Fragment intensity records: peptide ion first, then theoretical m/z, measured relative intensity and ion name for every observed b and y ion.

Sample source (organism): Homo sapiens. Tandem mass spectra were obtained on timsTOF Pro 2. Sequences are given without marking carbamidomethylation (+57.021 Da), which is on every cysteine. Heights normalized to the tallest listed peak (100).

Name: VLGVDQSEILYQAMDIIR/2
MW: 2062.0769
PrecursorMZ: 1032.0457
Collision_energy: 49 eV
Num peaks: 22
270.18 31 b(3)
288.20 61 y(2)
369.25 61 b(4)
401.29 49 y(3)
484.28 16 b(5)
516.31 35 y(4)
612.34 33 b(6)
647.35 47 y(5)
699.37 28 b(7)
718.39 93 y(6)
828.41 46 b(8)
846.45 97 y(7)
941.49 40 b(9)
1009.51 63 y(8)
1054.58 35 b(10)
1122.60 100 y(9)
1235.68 29 y(10)
1364.72 17 y(11)
1416.74 22 b(13)
1451.76 12 y(12)
1579.81 31 y(13)
1694.84 21 y(14)

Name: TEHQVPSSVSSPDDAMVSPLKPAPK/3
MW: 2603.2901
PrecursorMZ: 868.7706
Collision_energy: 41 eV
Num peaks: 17
368.16 55 b(3)
412.26 33 y(4)
419.26 49 y(8)++
496.22 71 b(4)
526.75 64 b(10)++
540.35 36 y(5)
595.28 37 b(5)
627.35 57 y(12)++
733.82 52 b(14)++
750.49 68 y(7)
769.34 50 b(15)++
837.52 69 y(8)
936.59 37 y(9)
965.47 50 b(9)
1005.51 100 y(20)++
1055.05 92 y(21)++
1187.61 64 y(23)++

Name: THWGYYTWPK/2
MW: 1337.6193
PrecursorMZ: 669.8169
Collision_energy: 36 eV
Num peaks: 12
239.11 51 b(2)
425.19 48 b(3)
430.24 100 y(3)
482.21 71 b(4)
531.29 31 y(4)
645.28 38 b(5)
694.36 46 y(5)
808.34 48 b(6)
909.39 64 b(7)
914.44 97 y(7)
1095.47 60 b(8)
1100.52 57 y(8)

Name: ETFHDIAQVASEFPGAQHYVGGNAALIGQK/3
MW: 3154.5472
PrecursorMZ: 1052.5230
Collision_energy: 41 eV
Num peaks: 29
332.19 51 y(3)
515.22 64 b(4)
521.25 50 b(9)++
556.77 100 b(10)++
600.29 47 b(11)++
630.25 60 b(5)
664.36 46 y(13)++
700.44 37 y(7)
743.34 24 b(6)
814.37 24 b(7)
815.38 46 b(15)++
840.94 66 y(17)++
850.90 64 b(16)++
871.50 15 y(9)
928.52 45 y(10)
942.43 46 b(8)
983.46 41 b(18)++
1027.59 53 y(11)
1041.50 45 b(9)
1058.03 58 y(21)++
1064.99 60 b(19)++
1112.54 32 b(10)
1114.52 24 b(20)++
1199.57 33 b(11)
1207.12 39 y(24)++
1328.61 23 b(12)
1356.15 31 b(26)++
1412.69 56 b(27)++
1455.77 33 y(14)

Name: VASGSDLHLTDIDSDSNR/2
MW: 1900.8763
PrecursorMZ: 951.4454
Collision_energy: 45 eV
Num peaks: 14
376.19 100 y(3)
517.23 68 b(6)
578.25 47 y(5)
693.28 65 y(6)
767.37 41 b(8)
806.36 58 y(7)
880.45 22 b(9)
921.39 45 y(8)
981.50 39 b(10)
1022.44 41 y(9)
1096.53 40 b(11)
1135.52 59 y(10)
1209.61 61 b(12)
1272.58 34 y(11)